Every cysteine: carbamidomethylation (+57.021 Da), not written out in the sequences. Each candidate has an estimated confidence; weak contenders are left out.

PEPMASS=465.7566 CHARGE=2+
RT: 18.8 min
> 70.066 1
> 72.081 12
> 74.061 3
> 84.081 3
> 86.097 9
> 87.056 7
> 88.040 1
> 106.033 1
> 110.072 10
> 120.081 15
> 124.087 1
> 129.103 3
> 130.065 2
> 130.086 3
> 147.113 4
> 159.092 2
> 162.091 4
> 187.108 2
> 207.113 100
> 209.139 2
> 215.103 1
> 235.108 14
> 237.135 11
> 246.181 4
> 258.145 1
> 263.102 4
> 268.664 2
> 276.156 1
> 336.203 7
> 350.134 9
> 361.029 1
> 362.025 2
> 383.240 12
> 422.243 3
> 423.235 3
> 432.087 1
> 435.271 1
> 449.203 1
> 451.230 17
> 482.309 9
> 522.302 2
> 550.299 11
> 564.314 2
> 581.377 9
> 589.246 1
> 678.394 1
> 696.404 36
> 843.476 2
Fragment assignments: 147.11 is y1 +K | 246.18 is y2 +V | 383.24 is y3 +H | 482.31 is y4 +V | 581.38 is y5 +V | 696.40 is y6 +D | 843.48 is y7 +F | 422.24 is y7^2 | 235.11 is b2 +SF | 350.13 is b3 +D | 449.20 is b4 +V | 129.10 is y1-H2O | 130.09 is y1-NH3 | 678.39 is y6-H2O | 207.11 is a2 | 187.11 is int(DV-CO) | 209.14 is int(VH-CO) | 215.10 is int(DV) | 237.14 is int(VH) | 263.10 is int(FD) | 336.20 is int(VVH) | 435.27 is int(VVHV) | 451.23 is int(DVVH) | 72.08 is immonium V | 84.08 is immonium K-NH3 | 88.04 is immonium D | 110.07 is immonium H | 120.08 is immonium F
Possible sequences:
#1 SFDVVHVK: 0.99
Error: +1.7 ppm

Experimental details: Sample: Homo sapiens. Peptide fragmentation: HCD.